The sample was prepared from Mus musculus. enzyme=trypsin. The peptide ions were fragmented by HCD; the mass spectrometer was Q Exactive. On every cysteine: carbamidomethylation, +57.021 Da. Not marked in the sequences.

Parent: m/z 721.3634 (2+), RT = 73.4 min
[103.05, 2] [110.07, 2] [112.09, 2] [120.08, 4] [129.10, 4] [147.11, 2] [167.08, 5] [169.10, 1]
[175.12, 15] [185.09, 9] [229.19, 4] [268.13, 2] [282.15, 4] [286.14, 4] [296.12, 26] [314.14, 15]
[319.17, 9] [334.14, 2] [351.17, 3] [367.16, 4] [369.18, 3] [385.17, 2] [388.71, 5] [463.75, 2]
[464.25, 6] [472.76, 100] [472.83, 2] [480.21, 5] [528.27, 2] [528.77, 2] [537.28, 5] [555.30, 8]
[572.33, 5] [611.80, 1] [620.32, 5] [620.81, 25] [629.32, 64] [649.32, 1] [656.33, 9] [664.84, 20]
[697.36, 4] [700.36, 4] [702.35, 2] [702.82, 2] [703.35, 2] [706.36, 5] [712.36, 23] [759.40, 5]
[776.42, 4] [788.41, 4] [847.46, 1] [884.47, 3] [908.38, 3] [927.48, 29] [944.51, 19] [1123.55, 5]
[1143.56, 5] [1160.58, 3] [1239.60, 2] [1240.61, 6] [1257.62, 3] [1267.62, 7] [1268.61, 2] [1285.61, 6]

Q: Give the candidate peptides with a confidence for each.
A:
1. (ac)-AAPSEPAGFPRGSR | 0.99

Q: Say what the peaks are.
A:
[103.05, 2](?) [110.07, 2](?) [112.09, 2](imm(R-NH3)) [120.08, 4](imm(F)) [129.10, 4](?) [147.11, 2](?) [167.08, 5](b(2)-H2O) [169.10, 1](int(AP))
[175.12, 15](y(1)) [185.09, 9](b(2)) [229.19, 4](?) [268.13, 2](?) [282.15, 4](b(3)) [286.14, 4](?) [296.12, 26](int(PSE-H2O)) [314.14, 15](int(PSE))
[319.17, 9](y(3)) [334.14, 2](?) [351.17, 3](b(4)-H2O) [367.16, 4](?) [369.18, 3](b(4)) [385.17, 2](int(APSE)) [388.71, 5](y(7)++) [463.75, 2](y(9)-H2O++)
[464.25, 6](y(9)-NH3++) [472.76, 100](y(9)++) [472.83, 2](?) [480.21, 5](b(5)-H2O) [528.27, 2](y(10)-H2O++) [528.77, 2](y(10)-H2O++ isotope) [537.28, 5](y(10)++) [555.30, 8](y(5)-NH3)
[572.33, 5](y(5)) [611.80, 1](?) [620.32, 5](y(12)-H2O++) [620.81, 25](y(12)-NH3++) [629.32, 64](y(12)++) [649.32, 1](?) [656.33, 9](y(13)-NH3++) [664.84, 20](y(13)++)
[697.36, 4](?) [700.36, 4](?) [702.35, 2](?) [702.82, 2](?) [703.35, 2](?) [706.36, 5](?) [712.36, 23](parent-H2O++) [759.40, 5](y(7)-NH3)
[776.42, 4](y(7)) [788.41, 4](?) [847.46, 1](y(8)) [884.47, 3](?) [908.38, 3](?) [927.48, 29](y(9)-NH3) [944.51, 19](y(9)) [1123.55, 5](b(11))
[1143.56, 5](y(11)-NH3) [1160.58, 3](y(11)) [1239.60, 2](?) [1240.61, 6](y(12)-NH3) [1257.62, 3](?) [1267.62, 7](b(13)) [1268.61, 2](?) [1285.61, 6](?)